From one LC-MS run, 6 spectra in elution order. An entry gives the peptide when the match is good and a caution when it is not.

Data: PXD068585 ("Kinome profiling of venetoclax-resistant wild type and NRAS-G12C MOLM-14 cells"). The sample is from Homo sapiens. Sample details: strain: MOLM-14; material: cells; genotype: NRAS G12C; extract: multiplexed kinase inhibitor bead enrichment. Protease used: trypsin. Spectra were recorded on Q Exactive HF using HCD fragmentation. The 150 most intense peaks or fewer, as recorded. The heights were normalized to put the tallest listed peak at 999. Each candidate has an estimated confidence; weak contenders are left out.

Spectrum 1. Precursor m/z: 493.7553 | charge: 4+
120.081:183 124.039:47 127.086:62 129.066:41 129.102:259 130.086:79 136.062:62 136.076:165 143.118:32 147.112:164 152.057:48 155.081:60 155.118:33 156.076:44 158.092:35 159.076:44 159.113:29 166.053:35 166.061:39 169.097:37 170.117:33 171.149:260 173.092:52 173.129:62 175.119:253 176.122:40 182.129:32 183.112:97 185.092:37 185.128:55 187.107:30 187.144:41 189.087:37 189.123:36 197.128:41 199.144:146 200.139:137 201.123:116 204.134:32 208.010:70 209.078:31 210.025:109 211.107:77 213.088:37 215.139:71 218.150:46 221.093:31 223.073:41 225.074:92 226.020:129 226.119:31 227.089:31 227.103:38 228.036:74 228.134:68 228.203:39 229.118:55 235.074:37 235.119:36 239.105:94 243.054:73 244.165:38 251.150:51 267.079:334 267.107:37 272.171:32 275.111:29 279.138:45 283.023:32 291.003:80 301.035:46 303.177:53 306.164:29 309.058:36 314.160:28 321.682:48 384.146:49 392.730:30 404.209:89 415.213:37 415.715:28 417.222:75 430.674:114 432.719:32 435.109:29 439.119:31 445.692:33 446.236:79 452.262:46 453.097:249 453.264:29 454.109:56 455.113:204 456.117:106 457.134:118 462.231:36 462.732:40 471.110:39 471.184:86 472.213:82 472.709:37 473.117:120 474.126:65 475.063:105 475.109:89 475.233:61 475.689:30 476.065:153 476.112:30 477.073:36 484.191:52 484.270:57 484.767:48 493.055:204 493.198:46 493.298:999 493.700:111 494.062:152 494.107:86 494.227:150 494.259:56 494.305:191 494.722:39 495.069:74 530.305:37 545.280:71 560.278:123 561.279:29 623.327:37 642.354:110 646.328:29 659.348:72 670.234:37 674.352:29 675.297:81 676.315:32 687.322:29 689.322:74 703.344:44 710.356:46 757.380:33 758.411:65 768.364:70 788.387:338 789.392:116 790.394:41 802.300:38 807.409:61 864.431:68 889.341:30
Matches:
1) LHSTSQNINLGPSGNPHAK | highly likely, 90%
Precursor mass error: -0.1 ppm
Cleavages seen: 9 of 18
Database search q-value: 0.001
Measured neutral mass: 1970.992 Da
Residues the ladder does not order: L1-H2, S3-N7, I8-L10, G14-N15, P16-H17
Peak labels: 129.102 (y(1)-H2O+), 130.086 (y(1)-NH3+), 147.112 (y(1)+), 200.139 (y(2)-H2O+), 201.123 (y(2)-NH3+), 218.150 (y(2)+), 251.150 (b(2)+), 404.209 (y(8)++), 432.719 (y(9)++), 452.262 (y(4)+), 453.264 (y(4)+ 13C), 623.327 (y(6)+), 710.356 (y(7)+), 768.364 (b(7)+), 807.409 (y(8)+), 864.431 (y(9)+)

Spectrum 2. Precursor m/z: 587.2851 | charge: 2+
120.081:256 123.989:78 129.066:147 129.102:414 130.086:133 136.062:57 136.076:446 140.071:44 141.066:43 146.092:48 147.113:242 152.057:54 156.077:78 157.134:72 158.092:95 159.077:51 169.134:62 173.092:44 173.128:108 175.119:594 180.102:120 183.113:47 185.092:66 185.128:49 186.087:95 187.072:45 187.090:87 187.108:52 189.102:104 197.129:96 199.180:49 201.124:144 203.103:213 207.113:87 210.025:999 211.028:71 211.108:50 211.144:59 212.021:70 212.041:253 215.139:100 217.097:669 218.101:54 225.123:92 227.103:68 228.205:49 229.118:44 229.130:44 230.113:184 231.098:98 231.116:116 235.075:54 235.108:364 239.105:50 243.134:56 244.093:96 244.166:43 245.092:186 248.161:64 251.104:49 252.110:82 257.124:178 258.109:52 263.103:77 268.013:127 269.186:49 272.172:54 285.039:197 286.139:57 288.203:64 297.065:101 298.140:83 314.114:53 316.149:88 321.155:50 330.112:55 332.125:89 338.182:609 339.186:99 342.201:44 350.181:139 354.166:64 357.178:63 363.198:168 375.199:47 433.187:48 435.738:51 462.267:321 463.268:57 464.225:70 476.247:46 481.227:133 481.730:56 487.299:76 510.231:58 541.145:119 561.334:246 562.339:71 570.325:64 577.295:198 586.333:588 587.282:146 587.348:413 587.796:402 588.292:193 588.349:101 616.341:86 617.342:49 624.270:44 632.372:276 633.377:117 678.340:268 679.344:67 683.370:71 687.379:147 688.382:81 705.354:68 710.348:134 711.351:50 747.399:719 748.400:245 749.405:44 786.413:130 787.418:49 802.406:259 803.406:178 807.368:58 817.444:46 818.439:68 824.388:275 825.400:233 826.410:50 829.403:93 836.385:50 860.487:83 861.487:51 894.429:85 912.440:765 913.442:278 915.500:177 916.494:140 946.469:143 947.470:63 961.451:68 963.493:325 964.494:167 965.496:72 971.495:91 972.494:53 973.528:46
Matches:
1) [Acetyl]-GIHNSIGDYR | more likely than not, 75%
Measured neutral mass: 1172.556 Da
Peak labels: 136.076 (immonium Y), 158.092 (y(1)-NH3+), 175.119 (y(1)+), 185.128 (a(2)+), 321.155 (y(2)-NH3+), 338.182 (y(2)+), 339.186 (y(2)+ 13C), 350.181 (b(3)+), 464.225 (b(4)+), 481.227 (y(8)++), 481.730 (y(8)++ 13C), 510.231 (y(4)+), 587.282 (parent++), 710.348 (y(6)+), 711.351 (y(6)+ 13C), 807.368 (y(7)-NH3+), 824.388 (y(7)+), 836.385 (b(8)+), 961.451 (y(8)+)

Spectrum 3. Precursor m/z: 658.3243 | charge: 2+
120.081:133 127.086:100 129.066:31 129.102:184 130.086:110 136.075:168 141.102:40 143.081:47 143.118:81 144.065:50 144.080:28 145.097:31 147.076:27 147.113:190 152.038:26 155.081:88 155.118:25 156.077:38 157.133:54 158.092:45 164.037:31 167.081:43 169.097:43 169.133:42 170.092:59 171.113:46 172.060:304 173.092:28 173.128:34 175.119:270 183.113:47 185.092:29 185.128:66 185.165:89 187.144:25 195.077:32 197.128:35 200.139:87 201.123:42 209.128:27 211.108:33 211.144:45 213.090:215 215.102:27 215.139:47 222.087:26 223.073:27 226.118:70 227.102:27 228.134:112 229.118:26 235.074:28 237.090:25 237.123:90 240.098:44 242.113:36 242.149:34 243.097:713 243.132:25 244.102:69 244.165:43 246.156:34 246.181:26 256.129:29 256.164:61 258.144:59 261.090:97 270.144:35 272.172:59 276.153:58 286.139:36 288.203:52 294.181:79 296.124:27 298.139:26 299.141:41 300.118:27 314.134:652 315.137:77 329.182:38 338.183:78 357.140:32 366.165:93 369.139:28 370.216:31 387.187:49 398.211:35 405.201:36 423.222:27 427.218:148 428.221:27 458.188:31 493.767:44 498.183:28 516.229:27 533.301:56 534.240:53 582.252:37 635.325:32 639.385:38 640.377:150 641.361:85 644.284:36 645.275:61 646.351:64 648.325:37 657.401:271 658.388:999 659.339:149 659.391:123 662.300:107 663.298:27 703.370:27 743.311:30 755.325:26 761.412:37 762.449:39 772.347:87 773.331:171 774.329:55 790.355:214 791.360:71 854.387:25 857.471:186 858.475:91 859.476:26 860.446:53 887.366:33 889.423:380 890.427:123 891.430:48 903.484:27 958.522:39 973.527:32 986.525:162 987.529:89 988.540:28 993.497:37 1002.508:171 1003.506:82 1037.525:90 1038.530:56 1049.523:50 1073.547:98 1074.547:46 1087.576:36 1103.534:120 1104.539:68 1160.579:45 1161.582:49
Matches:
1) [Acetyl]-EAALVQQEEEK | highly likely, 90%
Precursor mass error: +2.8 ppm
Cleavages seen: 10 of 10
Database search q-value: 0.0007
Measured neutral mass: 1314.634 Da
Residues the ladder does not order: none
Peak labels: 129.102 (y(1)-H2O+), 130.086 (y(1)-NH3+), 143.081 (internal AA), 144.065 (a(1)+), 147.113 (y(1)+), 157.133 (internal AL-CO), 172.060 (b(1)+), 185.128 (internal AL), 200.139 (internal VQ-CO), 215.102 (a(2)+), 228.134 (internal VQ), 243.097 (b(2)+), 244.102 (b(2)+ 13C), 256.164 (internal AAL), 258.144 (y(2)-H2O+), 276.153 (y(2)+), 286.139 (a(3)+), 296.124 (b(3)-H2O+), 314.134 (b(3)+), 315.137 (b(3)+ 13C), 387.187 (y(3)-H2O+), 405.201 (y(3)+), 427.218 (b(4)+), 428.221 (b(4)+ 13C), 516.229 (y(4)-H2O+), 534.240 (y(4)+), 644.284 (y(5)-H2O+), 645.275 (y(5)-NH3+), 662.300 (y(5)+), 663.298 (y(5)+ 13C), 772.347 (y(6)-H2O+), 773.331 (y(6)-NH3+), 774.329 (y(6)-NH3+ 13C), 790.355 (y(6)+), 791.360 (y(6)+ 13C), 889.423 (y(7)+), 890.427 (y(7)+ 13C), 891.430 (y(7)+ 13C2), 1002.508 (y(8)+), 1003.506 (y(8)+ 13C), 1073.547 (y(9)+), 1074.547 (y(9)+ 13C)

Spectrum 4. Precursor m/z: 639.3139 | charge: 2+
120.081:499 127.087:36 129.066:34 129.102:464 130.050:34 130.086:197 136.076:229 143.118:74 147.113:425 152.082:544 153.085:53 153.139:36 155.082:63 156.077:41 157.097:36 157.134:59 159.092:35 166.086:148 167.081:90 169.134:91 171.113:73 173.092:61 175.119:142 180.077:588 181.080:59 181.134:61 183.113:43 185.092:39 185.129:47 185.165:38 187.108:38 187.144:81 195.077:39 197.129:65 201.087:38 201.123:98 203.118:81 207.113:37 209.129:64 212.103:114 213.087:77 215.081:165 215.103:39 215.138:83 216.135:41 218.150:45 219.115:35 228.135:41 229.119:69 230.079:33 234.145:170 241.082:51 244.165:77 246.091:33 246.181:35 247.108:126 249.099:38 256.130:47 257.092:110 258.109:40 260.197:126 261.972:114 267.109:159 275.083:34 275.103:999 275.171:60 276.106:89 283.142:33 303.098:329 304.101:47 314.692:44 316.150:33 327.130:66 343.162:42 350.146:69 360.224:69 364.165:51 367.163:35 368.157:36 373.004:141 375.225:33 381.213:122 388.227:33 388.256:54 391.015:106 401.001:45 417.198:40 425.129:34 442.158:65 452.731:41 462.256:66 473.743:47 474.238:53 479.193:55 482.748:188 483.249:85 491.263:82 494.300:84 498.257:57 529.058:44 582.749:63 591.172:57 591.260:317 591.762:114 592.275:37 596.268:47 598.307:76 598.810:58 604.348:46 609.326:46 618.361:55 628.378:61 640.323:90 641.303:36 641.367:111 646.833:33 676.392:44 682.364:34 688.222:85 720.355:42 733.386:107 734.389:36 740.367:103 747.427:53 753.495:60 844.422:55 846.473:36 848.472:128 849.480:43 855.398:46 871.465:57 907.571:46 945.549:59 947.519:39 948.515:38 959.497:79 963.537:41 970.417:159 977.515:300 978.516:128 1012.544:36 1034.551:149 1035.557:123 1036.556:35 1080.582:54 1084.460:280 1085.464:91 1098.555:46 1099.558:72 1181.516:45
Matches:
1) [Acetyl]-HSTLDFM[Oxidation]LGAK | highly likely, 90%
Precursor mass error: +0.8 ppm
Cleavages seen: 8 of 10
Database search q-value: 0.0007
Measured neutral mass: 1276.613 Da
Residues the ladder does not order: L4-D5, F6-M7
Peak labels: 120.081 (immonium F), 129.102 (y(1)-H2O+), 130.086 (y(1)-NH3+), 147.113 (y(1)+), 152.082 (a(1)+), 153.085 (a(1)+ 13C), 180.077 (b(1)+), 181.080 (b(1)+ 13C), 201.123 (y(2)-NH3+), 218.150 (y(2)+), 249.099 (b(2)-H2O+), 267.109 (b(2)+), 275.171 (y(3)+), 350.146 (b(3)-H2O+), 368.157 (b(3)+), 388.256 (y(4)+), 417.198 (internal STLD), 596.268 (b(5)+), 618.361 (y(6)-CH4SO+), 682.364 (y(6)+), 733.386 (y(7)-CH4SO+), 734.389 (y(7)-CH4SO+ 13C), 846.473 (y(8)-CH4SO+), 947.519 (y(9)-CH4SO+), 948.515 (y(9)-CH4SO+ 13C), 1034.551 (y(10)-CH4SO+), 1035.557 (y(10)-CH4SO+ 13C), 1036.556 (y(10)-CH4SO+ 13C2), 1098.555 (y(10)+)

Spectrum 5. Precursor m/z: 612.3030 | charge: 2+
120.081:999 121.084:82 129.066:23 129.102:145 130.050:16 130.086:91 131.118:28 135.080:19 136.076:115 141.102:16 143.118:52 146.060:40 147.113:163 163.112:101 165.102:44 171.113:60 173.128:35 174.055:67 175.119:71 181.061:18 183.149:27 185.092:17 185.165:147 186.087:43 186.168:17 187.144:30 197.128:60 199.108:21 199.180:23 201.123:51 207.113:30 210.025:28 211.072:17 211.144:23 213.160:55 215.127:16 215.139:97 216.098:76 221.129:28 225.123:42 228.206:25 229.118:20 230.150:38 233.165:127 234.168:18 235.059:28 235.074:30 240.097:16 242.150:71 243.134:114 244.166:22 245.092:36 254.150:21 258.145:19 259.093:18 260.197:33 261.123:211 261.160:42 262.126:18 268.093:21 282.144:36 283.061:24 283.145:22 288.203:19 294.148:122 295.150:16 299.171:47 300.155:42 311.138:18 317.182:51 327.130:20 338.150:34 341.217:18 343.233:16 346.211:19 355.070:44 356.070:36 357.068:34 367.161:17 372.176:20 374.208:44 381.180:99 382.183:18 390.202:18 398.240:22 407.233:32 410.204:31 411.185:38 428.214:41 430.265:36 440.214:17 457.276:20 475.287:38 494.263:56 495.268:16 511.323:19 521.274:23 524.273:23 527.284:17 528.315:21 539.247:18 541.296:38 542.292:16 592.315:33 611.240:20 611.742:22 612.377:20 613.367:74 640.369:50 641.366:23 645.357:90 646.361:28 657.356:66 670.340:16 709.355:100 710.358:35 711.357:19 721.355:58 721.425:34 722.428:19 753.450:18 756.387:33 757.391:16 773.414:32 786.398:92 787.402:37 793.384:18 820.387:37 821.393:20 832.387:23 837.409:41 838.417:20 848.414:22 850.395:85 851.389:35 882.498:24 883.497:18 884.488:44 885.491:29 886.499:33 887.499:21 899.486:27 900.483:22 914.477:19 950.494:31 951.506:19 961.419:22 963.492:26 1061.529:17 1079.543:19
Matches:
1) [Acetyl]-AFLEEAQVM[Oxidation]K | highly likely, 85%
Precursor mass error: +0.9 ppm
Cleavages seen: 7 of 9
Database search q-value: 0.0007
Measured neutral mass: 1222.591 Da
Residues the ladder does not order: A1-F2, Q7-V8
Peak labels: 120.081 (immonium F), 121.084 (immonium F 13C), 129.102 (y(1)-H2O+), 130.086 (y(1)-NH3+), 147.113 (y(1)+), 230.150 (y(2)-CH4SO+), 261.123 (b(2)+), 262.126 (b(2)+ 13C), 294.148 (y(2)+), 295.150 (y(2)+ 13C), 299.171 (internal AQV), 346.211 (a(3)+), 372.176 (internal LEE), 374.208 (b(3)+), 390.202 (internal FLE), 428.214 (internal EAQV), 457.276 (y(4)-CH4SO+), 521.274 (y(4)+), 528.315 (y(5)-CH4SO+), 592.315 (y(5)+), 657.356 (y(6)-CH4SO+), 721.355 (y(6)+), 786.398 (y(7)-CH4SO+), 787.402 (y(7)-CH4SO+ 13C), 832.387 (y(7)-H2O+), 850.395 (y(7)+), 899.486 (y(8)-CH4SO+), 900.483 (y(8)-CH4SO+ 13C)

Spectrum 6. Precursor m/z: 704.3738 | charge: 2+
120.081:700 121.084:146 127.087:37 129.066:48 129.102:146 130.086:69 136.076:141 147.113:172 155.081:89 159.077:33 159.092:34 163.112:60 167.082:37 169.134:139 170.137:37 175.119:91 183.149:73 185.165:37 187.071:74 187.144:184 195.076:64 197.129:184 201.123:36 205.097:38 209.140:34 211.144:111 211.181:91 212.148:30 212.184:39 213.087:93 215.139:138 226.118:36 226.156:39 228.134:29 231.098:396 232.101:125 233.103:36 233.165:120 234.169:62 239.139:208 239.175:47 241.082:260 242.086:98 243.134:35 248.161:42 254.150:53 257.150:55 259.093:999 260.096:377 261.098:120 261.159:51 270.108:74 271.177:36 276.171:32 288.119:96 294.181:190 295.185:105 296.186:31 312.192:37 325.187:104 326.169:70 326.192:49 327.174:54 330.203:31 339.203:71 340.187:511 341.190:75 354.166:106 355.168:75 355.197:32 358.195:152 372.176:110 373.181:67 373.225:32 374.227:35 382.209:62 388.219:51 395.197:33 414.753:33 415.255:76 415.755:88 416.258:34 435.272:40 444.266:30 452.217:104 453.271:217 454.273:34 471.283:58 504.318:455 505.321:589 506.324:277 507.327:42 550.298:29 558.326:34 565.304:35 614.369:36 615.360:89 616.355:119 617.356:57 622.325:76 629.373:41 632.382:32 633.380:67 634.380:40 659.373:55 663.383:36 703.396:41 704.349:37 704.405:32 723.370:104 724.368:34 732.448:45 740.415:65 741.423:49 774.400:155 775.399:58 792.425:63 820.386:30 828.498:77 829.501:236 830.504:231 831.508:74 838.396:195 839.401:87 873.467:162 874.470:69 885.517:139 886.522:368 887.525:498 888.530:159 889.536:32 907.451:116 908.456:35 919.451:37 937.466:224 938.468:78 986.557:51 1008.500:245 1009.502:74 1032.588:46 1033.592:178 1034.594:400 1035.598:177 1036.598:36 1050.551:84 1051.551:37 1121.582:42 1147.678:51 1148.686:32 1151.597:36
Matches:
1) [Acetyl]-TLTIVDTGIGM[Oxidation]TK | about even, 45%
2) [Acetyl]-TLTLVDTGIGM[Oxidation]TK | about even, 45%
Mass alone cannot separate the I and L versions.
Measured neutral mass: 1406.733 Da
Peak labels, assuming the first: 129.102 (y(1)-H2O+), 130.086 (y(1)-NH3+), 147.113 (y(1)+), 239.139 (b(2)-H2O+), 248.161 (y(2)+), 257.150 (b(2)+), 330.203 (a(3)+), 340.187 (b(3)-H2O+), 341.190 (b(3)-H2O+ 13C), 358.195 (b(3)+), 388.219 (y(4)-CH4SO+), 395.197 (y(3)+), 452.217 (y(4)+), 453.271 (b(4)-H2O+), 454.273 (b(4)-H2O+ 13C), 471.283 (b(4)+), 558.326 (y(6)-CH4SO+), 565.304 (y(5)+), 622.325 (y(6)+), 659.373 (y(7)-CH4SO+), 723.370 (y(7)+), 724.368 (y(7)+ 13C), 774.400 (y(8)-CH4SO+), 775.399 (y(8)-CH4SO+ 13C), 820.386 (y(8)-H2O+), 838.396 (y(8)+), 839.401 (y(8)+ 13C), 873.467 (y(9)-CH4SO+), 874.470 (y(9)-CH4SO+ 13C), 919.451 (y(9)-H2O+), 937.466 (y(9)+), 938.468 (y(9)+ 13C), 986.557 (y(10)-CH4SO+), 1050.551 (y(10)+), 1051.551 (y(10)+ 13C), 1151.597 (y(11)+)